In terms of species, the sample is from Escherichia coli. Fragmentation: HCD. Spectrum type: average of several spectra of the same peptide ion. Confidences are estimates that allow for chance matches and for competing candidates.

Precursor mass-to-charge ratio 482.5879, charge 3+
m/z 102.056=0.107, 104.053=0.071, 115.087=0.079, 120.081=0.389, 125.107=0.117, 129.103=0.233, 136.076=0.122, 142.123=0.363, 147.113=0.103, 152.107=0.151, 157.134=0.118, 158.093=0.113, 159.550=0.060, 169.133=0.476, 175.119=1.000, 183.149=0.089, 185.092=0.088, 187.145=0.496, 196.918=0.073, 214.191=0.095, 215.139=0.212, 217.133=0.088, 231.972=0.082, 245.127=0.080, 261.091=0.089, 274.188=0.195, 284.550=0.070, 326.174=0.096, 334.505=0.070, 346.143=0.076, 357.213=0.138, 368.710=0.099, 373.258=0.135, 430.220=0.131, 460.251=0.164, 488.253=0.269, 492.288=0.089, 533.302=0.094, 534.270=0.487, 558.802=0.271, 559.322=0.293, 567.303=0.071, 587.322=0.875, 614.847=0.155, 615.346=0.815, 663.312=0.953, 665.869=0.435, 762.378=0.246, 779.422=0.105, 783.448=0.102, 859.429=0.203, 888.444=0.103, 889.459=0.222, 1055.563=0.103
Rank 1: KLDMVPVEC[+58.0055]VVR (99%)
PTMs: carboxymethylation on C9
Monoisotopic mass: 1444.7418 Da
Matched intensity: 49%
Backbone bonds with an ion: 9 of 11
Taxon: Escherichia coli
Peak annotations:
ion	m/z
y(1)	175.119
y(5)	663.312
b(5)	587.322
y(4)	534.270
a(5)	559.322
b(4)	488.253
y(6)	762.378
y(7)	859.429
y(2)	274.188
a(4)	460.251
b(3)	357.213
y(3)	373.258
y(7)^2+	430.220
y(1)-17	158.093
imm E	102.056
b(7)	783.448
internal PVE	326.174
a(2)	214.191
internal C[+58.0055]V	261.091
internal DMV	346.143
imm M	104.053